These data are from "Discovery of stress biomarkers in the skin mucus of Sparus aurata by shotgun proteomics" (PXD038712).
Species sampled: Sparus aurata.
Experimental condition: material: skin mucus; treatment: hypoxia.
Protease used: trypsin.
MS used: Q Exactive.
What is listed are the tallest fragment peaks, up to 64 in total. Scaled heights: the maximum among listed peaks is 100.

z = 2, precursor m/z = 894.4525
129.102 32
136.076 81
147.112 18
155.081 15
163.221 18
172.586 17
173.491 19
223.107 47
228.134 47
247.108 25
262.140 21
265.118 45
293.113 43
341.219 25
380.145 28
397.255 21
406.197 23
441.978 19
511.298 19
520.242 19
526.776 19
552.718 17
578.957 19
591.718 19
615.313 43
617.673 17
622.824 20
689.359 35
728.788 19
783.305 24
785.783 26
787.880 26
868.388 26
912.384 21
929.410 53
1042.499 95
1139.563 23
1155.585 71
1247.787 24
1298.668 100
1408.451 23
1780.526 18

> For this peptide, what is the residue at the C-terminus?
Lysine (K).

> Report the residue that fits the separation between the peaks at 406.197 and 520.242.
Delta = 114.045; match: asparagine (N) (residue mass 114.043).

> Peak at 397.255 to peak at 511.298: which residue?
The distance between the peaks is 114.043, which fits the residue mass of asparagine (N), 114.043.

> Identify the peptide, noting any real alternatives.
EYLNLLIC(+57.02)EENHLK, probability 0.99

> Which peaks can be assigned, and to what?
1042.499	y8
136.076	imm. Y
1155.585	y9
929.410	y7
228.134	int. LN
265.118	a2
293.113	b2
615.313	b5-H2O
129.102	y1-H2O
341.219	int. LNL
406.197	b3
397.255	y3
912.384	y7-NH3
520.242	b4
511.298	y4
147.112	y1